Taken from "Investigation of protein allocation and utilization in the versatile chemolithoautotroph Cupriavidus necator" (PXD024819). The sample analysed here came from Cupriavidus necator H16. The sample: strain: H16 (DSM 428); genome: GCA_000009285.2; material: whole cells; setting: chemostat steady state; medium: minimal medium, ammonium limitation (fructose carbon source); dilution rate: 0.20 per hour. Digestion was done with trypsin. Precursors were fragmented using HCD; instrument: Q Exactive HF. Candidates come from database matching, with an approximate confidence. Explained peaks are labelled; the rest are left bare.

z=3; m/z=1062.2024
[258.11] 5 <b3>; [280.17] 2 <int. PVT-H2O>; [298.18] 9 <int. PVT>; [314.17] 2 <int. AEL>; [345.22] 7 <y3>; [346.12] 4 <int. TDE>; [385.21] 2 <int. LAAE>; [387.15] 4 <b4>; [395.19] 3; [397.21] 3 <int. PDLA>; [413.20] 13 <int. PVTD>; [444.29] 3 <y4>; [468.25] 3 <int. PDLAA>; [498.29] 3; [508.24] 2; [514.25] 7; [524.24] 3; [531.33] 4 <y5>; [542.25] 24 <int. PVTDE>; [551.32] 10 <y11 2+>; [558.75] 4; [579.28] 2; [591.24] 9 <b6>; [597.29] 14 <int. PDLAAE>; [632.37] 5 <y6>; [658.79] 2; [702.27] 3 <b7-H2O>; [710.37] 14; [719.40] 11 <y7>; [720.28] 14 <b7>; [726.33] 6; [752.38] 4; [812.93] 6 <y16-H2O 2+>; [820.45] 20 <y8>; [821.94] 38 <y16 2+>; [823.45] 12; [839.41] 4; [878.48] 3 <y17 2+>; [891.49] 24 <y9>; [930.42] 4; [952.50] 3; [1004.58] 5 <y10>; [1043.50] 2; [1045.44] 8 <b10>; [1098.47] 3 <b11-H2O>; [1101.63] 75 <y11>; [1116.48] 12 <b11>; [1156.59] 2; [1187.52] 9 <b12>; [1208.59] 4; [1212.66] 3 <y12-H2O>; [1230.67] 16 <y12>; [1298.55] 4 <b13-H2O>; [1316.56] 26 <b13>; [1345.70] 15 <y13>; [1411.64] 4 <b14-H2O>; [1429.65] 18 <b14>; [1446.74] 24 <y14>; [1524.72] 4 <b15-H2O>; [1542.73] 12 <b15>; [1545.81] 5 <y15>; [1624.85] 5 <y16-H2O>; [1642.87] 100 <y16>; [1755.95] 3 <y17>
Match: ADAEGFEPDLAAELIPVTDEPIATSTSVGLR (prob. 0.99)
Modified residues: none
Elemental formula: C139H222N34O51
Calculated monoisotopic mass: 3183.5823 Da
Matched intensity: 88%
Bond coverage: 23 of 30
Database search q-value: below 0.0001
Protein match: RNA polymerase sigma factor RpoS (rpoS, Q0K953)
Protein positions: 34-64
Neutral mass: 3183.585 Da